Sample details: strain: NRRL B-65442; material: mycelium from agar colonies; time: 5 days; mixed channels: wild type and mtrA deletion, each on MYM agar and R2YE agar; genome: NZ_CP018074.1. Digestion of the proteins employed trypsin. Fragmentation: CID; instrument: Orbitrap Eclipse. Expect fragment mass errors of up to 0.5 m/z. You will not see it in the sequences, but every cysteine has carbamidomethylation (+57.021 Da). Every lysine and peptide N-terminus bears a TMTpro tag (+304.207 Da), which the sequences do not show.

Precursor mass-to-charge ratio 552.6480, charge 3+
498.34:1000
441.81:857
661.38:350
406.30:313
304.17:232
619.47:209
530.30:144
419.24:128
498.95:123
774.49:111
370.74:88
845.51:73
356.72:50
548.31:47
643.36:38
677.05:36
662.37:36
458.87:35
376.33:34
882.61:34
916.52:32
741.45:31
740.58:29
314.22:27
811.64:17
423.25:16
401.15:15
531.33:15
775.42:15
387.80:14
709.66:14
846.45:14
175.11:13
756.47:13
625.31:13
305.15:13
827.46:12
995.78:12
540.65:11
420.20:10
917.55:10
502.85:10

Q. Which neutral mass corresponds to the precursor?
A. M = (m/z − 1.00728) × 3 = 1654.922 Da.

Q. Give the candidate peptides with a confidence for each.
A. APGPIAALLEDER
Chance of being right: 99%
Next best: nothing close

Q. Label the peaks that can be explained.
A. 304.17 = y2; 314.22 = b4++; 370.74 = b5++; 376.33 = b1; 406.30 = b6++; 419.24 = y3; 420.20 = y3 isotope; 441.81 = b7++; 458.87 = y8++; 498.34 = b8++; 530.30 = b3 or y4-H2O; 548.31 = y4; 619.47 = b10++; 643.36 = y5-H2O; 661.38 = y5; 662.37 = y5 isotope; 677.05 = b11++; 740.58 = b5; 741.45 = b12++; 774.49 = y6; 775.42 = y6 isotope; 845.51 = y7; 846.45 = y7 isotope; 882.61 = b7; 916.52 = y8; 917.55 = y8 isotope